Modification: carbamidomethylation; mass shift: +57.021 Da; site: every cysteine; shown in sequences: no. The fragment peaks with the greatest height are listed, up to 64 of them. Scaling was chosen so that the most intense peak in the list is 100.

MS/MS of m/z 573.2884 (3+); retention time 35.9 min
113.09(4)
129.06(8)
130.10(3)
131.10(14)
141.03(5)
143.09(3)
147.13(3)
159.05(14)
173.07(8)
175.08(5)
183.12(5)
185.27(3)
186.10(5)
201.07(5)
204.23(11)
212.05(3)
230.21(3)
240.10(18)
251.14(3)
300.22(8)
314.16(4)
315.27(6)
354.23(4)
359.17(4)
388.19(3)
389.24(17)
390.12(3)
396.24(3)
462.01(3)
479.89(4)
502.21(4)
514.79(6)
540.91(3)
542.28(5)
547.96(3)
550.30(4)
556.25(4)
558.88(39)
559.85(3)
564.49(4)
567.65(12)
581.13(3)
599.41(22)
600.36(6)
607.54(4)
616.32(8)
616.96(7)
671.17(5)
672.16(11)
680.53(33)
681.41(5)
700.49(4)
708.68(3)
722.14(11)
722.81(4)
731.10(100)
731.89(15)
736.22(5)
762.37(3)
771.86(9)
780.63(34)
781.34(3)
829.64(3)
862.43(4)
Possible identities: {"GTVTQDMRETPIGQGK": "high, 99%"}
Modified residues: none | Chemical formula: C70H120N22O26S | Calculated mass: 1716.8465 Da | Precursor mass error: -1.8 ppm | Bonds covered: 11 of 15 | Stretches of unproven order: G1-T2, M7-E9, G13-Q14
Labelled peaks: 731.10 y(13) 2+, 558.88 y(10) 2+, 780.63 y(14) 2+, 680.53 y(12) 2+, 599.41 y(6), 240.10 b(3)-H2O, 389.24 y(4), 159.05 b(2), 131.10 a(2), 567.65 p-H2O 3+, 722.14 y(13)-H2O 2+, 204.23 y(2), 771.86 y(14)-H2O 2+ or y(14)-NH3 2+, 129.06 y(1)-H2O, 300.22 y(6) 2+, 616.32 y(11) 2+, 600.36 y(6) 13C, 700.49 y(7), 502.21 y(5), 359.17 b(4), 147.13 y(1), 230.21 a(3), 390.12 y(4) 13C

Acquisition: The study covers Rhizobium sp. Leaf68 and Sphingomonas sp. Leaf257. Proteolysis: trypsin. Setup: Orbitrap Fusion, HCD. Fragment m/z values are accurate only to about 0.5.